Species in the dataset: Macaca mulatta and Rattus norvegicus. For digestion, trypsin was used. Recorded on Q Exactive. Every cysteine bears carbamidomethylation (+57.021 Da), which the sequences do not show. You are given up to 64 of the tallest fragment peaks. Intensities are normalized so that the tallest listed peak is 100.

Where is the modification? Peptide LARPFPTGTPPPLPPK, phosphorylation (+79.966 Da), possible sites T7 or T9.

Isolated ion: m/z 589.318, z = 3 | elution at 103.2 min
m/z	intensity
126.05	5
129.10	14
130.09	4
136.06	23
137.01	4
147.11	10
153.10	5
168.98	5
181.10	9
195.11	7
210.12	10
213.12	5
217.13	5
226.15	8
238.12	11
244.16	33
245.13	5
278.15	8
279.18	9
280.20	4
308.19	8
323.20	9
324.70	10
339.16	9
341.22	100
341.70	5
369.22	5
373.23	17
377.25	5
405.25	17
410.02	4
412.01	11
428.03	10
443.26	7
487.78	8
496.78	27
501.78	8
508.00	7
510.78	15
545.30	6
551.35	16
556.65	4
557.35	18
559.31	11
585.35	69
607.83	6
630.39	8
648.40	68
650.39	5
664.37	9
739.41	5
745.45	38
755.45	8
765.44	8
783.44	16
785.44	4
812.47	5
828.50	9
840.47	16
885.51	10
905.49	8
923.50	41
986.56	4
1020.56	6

Site: T9. Peptide: LARPFPTGT(+79.97)PPPLPPK. b7 at 783.44 and b8 at 840.47 can be matched with the modification on T9, but not with it on T7.

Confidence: very high, 99%
Labelled peaks: {"147.11": "y1", "244.16": "y2", "341.22": "y3", "551.35": "y5", "648.40": "y6", "324.70": "y6++", "745.45": "y7", "373.23": "y7++", "585.35": "b5", "341.70": "b6++", "783.44": "b7", "840.47": "b8", "129.10": "y1-H2O", "130.09": "y1-NH3", "226.15": "y2-H2O", "323.20": "y3-H2O", "828.50": "y8-H3PO4", "885.51": "y9-H3PO4", "443.26": "y9-H3PO4++", "986.56": "y10-H3PO4", "765.44": "b7-H2O", "923.50": "b9-H3PO4", "1020.56": "b10-H3PO4", "510.78": "b10-H3PO4++", "559.31": "b11-H3PO4++", "607.83": "b12-H3PO4++", "664.37": "b13-H3PO4++", "557.35": "a5", "755.45": "a7", "812.47": "a8", "556.65": "prec-H3PO4+++", "195.11": "internal PP", "217.13": "internal PF-CO", "245.13": "internal PF", "308.19": "internal PPL", "405.25": "internal PPPL"}